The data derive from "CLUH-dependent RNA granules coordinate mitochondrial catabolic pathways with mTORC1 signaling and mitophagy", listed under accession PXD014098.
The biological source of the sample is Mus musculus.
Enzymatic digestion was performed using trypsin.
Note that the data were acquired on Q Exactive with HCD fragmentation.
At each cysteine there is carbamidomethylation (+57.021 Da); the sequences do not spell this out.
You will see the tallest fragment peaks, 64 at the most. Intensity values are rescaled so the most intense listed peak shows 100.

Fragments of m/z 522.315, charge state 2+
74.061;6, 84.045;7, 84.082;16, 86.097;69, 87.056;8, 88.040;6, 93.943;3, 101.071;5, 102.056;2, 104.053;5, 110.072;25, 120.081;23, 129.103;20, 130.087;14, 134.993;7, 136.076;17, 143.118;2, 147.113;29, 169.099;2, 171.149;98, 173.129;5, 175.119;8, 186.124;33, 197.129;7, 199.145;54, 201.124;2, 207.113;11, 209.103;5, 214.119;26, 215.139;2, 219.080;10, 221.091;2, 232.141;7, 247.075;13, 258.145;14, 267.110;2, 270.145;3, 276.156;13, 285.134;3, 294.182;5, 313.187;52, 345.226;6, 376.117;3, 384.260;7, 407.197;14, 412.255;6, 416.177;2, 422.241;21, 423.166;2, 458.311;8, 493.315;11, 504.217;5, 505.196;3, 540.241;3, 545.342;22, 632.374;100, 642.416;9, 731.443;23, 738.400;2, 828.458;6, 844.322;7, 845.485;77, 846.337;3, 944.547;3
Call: VVNVSSILGR, 99%
Molecular formula: C45H82N14O14
Monoisotopic mass: 1042.6135 Da
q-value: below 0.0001
Precursor neutral mass: 1042.615 Da
Fragment ions: y(1) = 175.119 | y(2) = 232.141 | y(3) = 345.226 | y(4) = 458.311 | y(5) = 545.342 | y(6) = 632.374 | y(7) = 731.443 | y(8) = 845.485 | y(9) = 944.547 | b(2) = 199.145 | b(3) = 313.187 | b(4) = 412.255 | y(8)-NH3 = 828.458 | a(2) = 171.149 | a(4) = 384.260 | internal SI-CO = 173.129 | internal VN-CO = 186.124 | internal SI = 201.124 | internal VN = 214.119 | imm. L/I = 86.097 | imm. N = 87.056